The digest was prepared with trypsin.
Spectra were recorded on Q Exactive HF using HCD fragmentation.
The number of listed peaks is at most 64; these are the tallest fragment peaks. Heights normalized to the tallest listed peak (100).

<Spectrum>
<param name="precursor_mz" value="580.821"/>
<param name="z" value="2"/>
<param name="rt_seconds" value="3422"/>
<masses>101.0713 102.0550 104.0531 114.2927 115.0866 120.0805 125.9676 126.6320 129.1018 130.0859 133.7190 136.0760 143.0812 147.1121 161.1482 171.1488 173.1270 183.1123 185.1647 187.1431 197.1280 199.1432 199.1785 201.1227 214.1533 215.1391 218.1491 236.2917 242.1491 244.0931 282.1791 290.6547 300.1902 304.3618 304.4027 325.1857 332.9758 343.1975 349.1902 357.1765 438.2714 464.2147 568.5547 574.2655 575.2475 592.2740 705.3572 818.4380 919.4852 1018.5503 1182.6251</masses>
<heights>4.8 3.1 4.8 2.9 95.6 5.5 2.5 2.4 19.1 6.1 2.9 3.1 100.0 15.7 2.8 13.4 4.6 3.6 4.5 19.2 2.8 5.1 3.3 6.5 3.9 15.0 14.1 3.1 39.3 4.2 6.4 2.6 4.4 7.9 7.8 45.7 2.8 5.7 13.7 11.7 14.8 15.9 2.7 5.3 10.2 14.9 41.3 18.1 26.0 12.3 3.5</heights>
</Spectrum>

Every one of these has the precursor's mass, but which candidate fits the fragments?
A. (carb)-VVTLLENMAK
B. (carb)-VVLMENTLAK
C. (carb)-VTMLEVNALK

The answer is A. How many b and y ions match? 11 for A, 6 for B and 3 for C.

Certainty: 0.90
Identified fragments:
  102.06 immonium E
  104.05 immonium M
  115.09 a1
  129.10 y1-H2O
  130.09 y1-NH3
  143.08 b1
  147.11 y1
  187.14 TL-CO internal
  197.13 TL-H2O internal
  201.12 y2-NH3
  214.15 a2
  215.14 TL internal
  218.15 y2
  242.15 b2
  244.09 EN internal
  325.19 b3-H2O
  343.20 b3
  349.19 y3
  357.18 LEN internal
  438.27 b4-H2O
  574.27 y5-H2O
  575.25 y5-NH3
  592.27 y5
  705.36 y6
  818.44 y7
  919.49 y8
  1018.55 y9